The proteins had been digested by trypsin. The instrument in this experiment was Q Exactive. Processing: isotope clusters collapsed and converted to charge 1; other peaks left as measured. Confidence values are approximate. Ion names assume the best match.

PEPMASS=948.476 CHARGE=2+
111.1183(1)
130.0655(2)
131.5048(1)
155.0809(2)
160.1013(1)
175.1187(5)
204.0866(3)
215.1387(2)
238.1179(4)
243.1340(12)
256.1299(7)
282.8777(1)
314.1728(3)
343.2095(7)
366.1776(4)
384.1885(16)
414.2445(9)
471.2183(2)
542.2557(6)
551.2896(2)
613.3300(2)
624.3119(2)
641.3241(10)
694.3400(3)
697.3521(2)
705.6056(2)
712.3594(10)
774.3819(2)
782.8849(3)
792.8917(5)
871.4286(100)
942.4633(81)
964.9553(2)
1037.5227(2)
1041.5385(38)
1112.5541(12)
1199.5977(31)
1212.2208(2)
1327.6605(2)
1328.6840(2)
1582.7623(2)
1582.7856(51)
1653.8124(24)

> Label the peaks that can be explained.
175.1187 -> y1; 343.2095 -> y3; 414.2445 -> y4; 774.3819 -> y8; 871.4286 -> y9; 942.4633 -> y10; 1041.5385 -> y11; 1199.5977 -> y13; 1327.6605 -> y14; 1582.7856 -> y17; 1653.8124 -> y18; 243.1340 -> b2; 314.1728 -> b3; 697.3521 -> b7; 782.8849 -> y17-H2O++; 551.2896 -> b6-H2O; 215.1387 -> a2; 155.0809 -> PG internal; 238.1179 -> PGT-H2O internal; 256.1299 -> PGT internal; 384.1885 -> PGTQ internal; 471.2183 -> PGTQS internal; 542.2557 -> PGTQSA internal

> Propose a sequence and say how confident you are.
LEAPGTQSAVAPSGSEAPAR
How sure: confident, 99%

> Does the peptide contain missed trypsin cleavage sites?
There are none.